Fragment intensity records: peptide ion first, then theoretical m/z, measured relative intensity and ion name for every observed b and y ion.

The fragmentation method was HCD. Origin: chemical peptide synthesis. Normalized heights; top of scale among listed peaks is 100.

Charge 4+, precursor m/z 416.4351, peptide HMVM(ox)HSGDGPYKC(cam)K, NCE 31
147.113	17	y(1)
269.107	46	b(2)
307.143	86	y(2)
326.638	18	b(5) 2+
348.181	30	y(5) 2+
368.175	27	b(3)
370.154	15	b(6) 2+
376.692	100	y(6) 2+
383.510	6	y(10) 3+
398.665	5	b(7) 2+
434.205	10	y(7) 2+
435.238	51	y(3)
456.179	38	b(8) 2+
462.716	20	y(8) 2+
465.545	5	y(12) 3+
484.689	92	b(9) 2+
506.232	55	y(9) 2+
515.211	18	b(4)
533.216	5	b(10) 2+
574.761	10	y(10) 2+
598.302	47	y(4)
695.354	7	y(5)
697.813	6	y(12) 2+
752.376	12	y(6)
867.403	6	y(7)
924.424	5	y(8)
1011.456	6	y(9)

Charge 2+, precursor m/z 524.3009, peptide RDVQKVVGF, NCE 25
166.086	11	y(1)
223.108	18	y(2)
272.135	3	b(2)
314.182	4	b(5) 2+
322.176	29	y(3)
363.716	42	b(6) 2+
371.204	4	b(3)
413.251	100	b(7) 2+
421.245	5	y(4)
441.761	20	b(8) 2+
499.262	20	b(4)
549.340	4	y(5)
627.357	24	b(5)
677.398	1	y(6)
726.426	46	b(6)
776.466	1	y(7)
825.494	8	b(7)
882.516	1	b(8)
891.493	1	y(8)

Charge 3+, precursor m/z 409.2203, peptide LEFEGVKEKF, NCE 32
166.086	100	y(1)
243.134	28	b(2)
294.181	56	y(2)
418.729	22	y(7) 2+
423.224	24	y(3)
492.263	39	y(8) 2+
551.319	71	y(4)
556.785	12	y(9) 2+
650.387	13	y(5)
707.409	87	y(6)
836.451	69	y(7)

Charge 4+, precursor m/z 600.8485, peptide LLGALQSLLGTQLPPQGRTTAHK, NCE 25
147.113	3	y(1)
227.175	29	b(2)
284.197	5	b(3)
355.234	6	b(4)
364.868	7	y(10) 3+
468.318	4	b(5)
478.932	3	y(13) 3+
497.939	3	y(14) 3+
498.273	5	y(9) 2+
535.634	4	y(15) 3+
546.799	100	y(10) 2+
557.304	2	y(5)
573.328	2	y(16) 3+
603.341	34	y(11) 2+
645.025	4	y(18) 3+
667.370	21	y(12) 2+
683.409	12	b(7)
706.399	12	y(20) 3+
713.405	5	y(6)
717.894	10	y(13) 2+
746.405	46	y(14) 2+
796.493	13	b(8)
802.947	14	y(15) 2+
903.005	4	y(17) 2+
909.577	4	b(9)
1195.704	2	b(12)

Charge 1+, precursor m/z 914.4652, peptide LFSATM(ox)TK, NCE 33
147.113	23	y(1)
248.160	62	y(2)
261.160	64	b(2)
348.192	56	b(3)
395.196	100	y(3)
419.229	11	b(4)
496.244	89	y(4)
520.277	22	b(5)
567.281	40	y(5)
654.313	66	y(6)
801.381	13	y(7)

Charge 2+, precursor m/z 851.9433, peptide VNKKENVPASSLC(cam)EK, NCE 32
214.119	7	b(2)
276.155	5	y(2)
342.214	3	b(3)
436.186	18	y(3)
470.309	4	b(4)
549.270	6	y(4)
599.351	19	b(5)
636.302	9	y(5)
681.340	8	y(12) 2+
713.394	8	b(6)
723.334	13	y(6)
745.388	18	y(13) 2+
778.891	4	b(14) 2+
794.371	4	y(7)
802.409	9	y(14) 2+
812.462	34	b(7)
891.424	100	y(8)
990.492	11	y(9)
1104.535	19	y(10)
1233.578	30	y(11)
1361.673	15	y(12)

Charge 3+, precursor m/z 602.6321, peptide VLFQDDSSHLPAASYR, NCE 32
175.119	7	y(1)
213.160	23	b(2)
332.674	8	y(6) 2+
338.182	2	y(2)
360.228	2	b(3)
425.214	5	y(3)
457.746	2	y(8) 2+
488.287	7	b(4)
496.251	5	y(4)
501.262	2	y(9) 2+
515.235	1	b(9) 2+
544.778	5	y(10) 2+
567.289	5	y(5)
602.291	8	y(11) 2+
655.822	1	b(12) 2+
659.805	24	y(12) 2+
664.341	100	y(6)
718.341	1	b(6)
723.834	15	y(13) 2+
777.425	17	y(7)
797.368	55	y(14) 2+
853.910	10	y(15) 2+
914.484	9	y(8)
1001.516	4	y(9)
1088.548	4	y(10)
1203.575	3	y(11)
1318.602	7	y(12)

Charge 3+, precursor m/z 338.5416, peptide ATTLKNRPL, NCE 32
132.102	2	y(1)
173.092	4	b(2)
229.155	14	y(2)
314.200	14	y(5) 2+
370.742	13	y(6) 2+
385.256	8	y(3)
421.266	8	y(7) 2+
471.790	5	y(8) 2+
499.299	74	y(4)
515.319	1	b(5)
627.394	100	y(5)
740.478	36	y(6)
841.525	3	y(7)

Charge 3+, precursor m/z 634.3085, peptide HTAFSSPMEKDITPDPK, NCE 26
147.113	5	y(1)
239.114	12	b(2)
244.166	100	y(2)
310.151	1	b(3)
456.245	2	y(4)
457.253	1	y(8) 2+
521.774	1	y(9) 2+
544.251	1	b(5)
557.293	4	y(5)
616.274	11	b(11) 2+
631.283	5	b(6)
635.821	4	y(11) 2+
672.816	8	b(12) 2+
723.340	13	b(13) 2+
785.404	6	y(7)
796.387	3	y(14) 2+
829.380	81	b(15) 2+
831.906	11	y(15) 2+
859.377	4	b(8)
882.430	12	y(16) 2+
913.499	3	y(8)
988.419	6	b(9)
1042.542	2	y(9)

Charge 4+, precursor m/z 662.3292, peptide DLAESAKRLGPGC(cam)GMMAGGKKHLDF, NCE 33
166.086	22	y(1)
229.118	100	b(2)
281.113	19	y(2)
300.155	28	b(3)
394.197	3	y(3)
422.737	4	y(7) 2+
429.198	6	b(4)
451.248	10	y(8) 2+
471.570	1	b(14) 3+
486.767	12	y(9) 2+
516.230	2	b(5)
521.288	2	b(10) 2+
531.256	16	y(4)
535.916	1	y(15) 3+
552.287	8	y(10) 2+
617.807	2	y(11) 2+
644.652	1	y(18) 3+
646.318	4	y(12) 2+
659.351	11	y(5)
663.322	14	b(20) 3+
678.340	1	b(13) 2+
687.350	5	y(19) 3+
706.020	1	b(21) 3+
706.851	15	b(14) 2+
711.029	5	y(20) 3+
740.040	21	y(21) 3+
751.706	15	b(22) 3+
772.371	11	b(15) 2+
783.054	18	y(22) 3+
787.446	2	y(6)
789.401	3	b(23) 3+
803.370	3	y(15) 2+
806.733	35	y(23) 3+
827.743	1	b(24) 3+
831.881	3	y(16) 2+
837.892	3	b(16) 2+
844.468	5	y(7)
888.423	2	y(17) 2+
901.489	16	y(8)
972.526	13	y(9)
984.547	3	b(9)
1030.521	1	y(19) 2+
1103.567	7	y(10)
1109.556	2	y(21) 2+

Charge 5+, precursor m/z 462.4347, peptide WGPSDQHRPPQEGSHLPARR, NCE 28
175.119	27	y(1)
244.108	12	b(2)
250.159	62	y(4) 2+
250.489	5	y(6) 3+
279.500	4	y(7) 3+
298.507	9	y(8) 3+
306.701	11	y(5) 2+
375.230	8	y(6) 2+
386.853	4	b(10) 3+
418.746	6	y(7) 2+
447.257	39	y(8) 2+
448.909	27	y(12) 3+
499.310	73	y(4)
500.943	57	y(13) 3+
511.778	37	y(9) 2+
546.629	100	y(14) 3+
566.257	7	b(15) 3+
575.807	7	y(10) 2+
579.776	8	b(10) 2+
589.315	37	y(15) 3+
624.334	12	y(11) 2+
627.658	33	y(16) 3+
656.668	74	y(17) 3+
672.860	15	y(12) 2+